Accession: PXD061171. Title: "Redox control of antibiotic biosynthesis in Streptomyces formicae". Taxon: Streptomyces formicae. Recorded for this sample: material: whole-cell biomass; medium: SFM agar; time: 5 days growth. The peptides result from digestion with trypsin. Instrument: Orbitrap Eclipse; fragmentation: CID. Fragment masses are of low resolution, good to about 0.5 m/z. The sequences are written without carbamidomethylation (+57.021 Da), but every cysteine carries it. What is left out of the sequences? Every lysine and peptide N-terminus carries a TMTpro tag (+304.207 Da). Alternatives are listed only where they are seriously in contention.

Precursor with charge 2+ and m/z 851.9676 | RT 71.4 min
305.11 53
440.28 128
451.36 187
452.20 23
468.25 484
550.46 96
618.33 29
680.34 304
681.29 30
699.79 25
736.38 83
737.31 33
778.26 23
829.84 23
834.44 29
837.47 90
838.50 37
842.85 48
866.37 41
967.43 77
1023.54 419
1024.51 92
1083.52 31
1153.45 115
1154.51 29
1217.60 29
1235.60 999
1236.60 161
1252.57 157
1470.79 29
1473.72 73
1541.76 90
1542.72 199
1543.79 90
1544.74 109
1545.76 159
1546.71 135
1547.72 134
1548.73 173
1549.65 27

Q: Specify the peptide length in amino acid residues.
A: Its length is 9 residues.

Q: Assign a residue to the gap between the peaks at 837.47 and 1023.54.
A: The difference is 186.07, which corresponds to tryptophan (W), residue mass 186.08.

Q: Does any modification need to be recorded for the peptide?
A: No, none to report.

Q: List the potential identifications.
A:
* YPDWTGEVK | high, 99%

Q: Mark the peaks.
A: y1 451.36, y2 550.46, y4 736.38, y5 837.47, y6 1023.54, y8 1235.60, y8²⁺ 618.33, b1 468.25, b3 680.34, b4 866.37, b5 967.43, b6 1024.51, b7 1153.45, b8 1252.57, y8-H2O 1217.60, a1 440.28, precursor-H2O²⁺ 842.85, y1 iso1 452.20, b3 iso1 681.29, y4 iso1 737.31, b7 iso1 1154.51, y8 iso1 1236.60